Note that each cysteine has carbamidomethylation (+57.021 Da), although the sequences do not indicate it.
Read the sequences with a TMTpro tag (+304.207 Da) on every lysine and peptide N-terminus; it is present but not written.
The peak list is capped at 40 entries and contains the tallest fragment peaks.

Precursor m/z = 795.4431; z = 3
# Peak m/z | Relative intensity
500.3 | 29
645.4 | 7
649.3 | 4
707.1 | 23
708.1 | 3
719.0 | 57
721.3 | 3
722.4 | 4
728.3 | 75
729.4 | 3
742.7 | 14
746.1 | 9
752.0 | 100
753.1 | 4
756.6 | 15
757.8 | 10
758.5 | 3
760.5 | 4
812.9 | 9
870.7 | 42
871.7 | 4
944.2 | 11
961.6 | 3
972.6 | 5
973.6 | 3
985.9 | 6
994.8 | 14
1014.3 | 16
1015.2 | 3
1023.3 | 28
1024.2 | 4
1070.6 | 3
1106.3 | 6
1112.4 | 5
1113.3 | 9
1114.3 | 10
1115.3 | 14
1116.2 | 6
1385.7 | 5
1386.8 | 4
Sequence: KFDLGQDVIDFTGHAL
Confidence: confident
Other candidates: none
PTMs: only the fixed ones
Theoretical neutral mass: 2383.3033 Da
Error: +1.8 ppm
Bonds covered: 11 of 15
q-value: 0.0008
Residues whose order the peaks leave open: K1-D3, L4-Q6
Ion assignments: y6 = 645.4; y7 = 760.5; y9 = 972.6; y13 = 1385.7; b3++ = 500.3; b6++ = 649.3; b7++ = 707.1; b8++ = 756.6; b9++ = 812.9; b10++ = 870.7; b11++ = 944.2; b12++ = 994.8; b13++ = 1023.3; b14+++ = 728.3; b15+++ = 752.0; b13-H2O++ = 1014.3; y9 isotope = 973.6; y13 isotope = 1386.8

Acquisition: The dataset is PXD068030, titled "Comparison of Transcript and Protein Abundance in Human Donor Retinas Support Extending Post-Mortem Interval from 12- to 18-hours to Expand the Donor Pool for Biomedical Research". In terms of species, the sample is from Homo sapiens. Sample details: material: retina (macular punch inferior to fovea); mixed in multiplex: post-mortem interval 12 h and 18 h, 7 donors; fraction: high pH fraction 30% acetonitrile. Peptides were generated by digestion with trypsin. Tandem mass spectra were obtained on Orbitrap Eclipse by means of CID fragmentation. The fragment scans are low resolution (about ±0.5 m/z).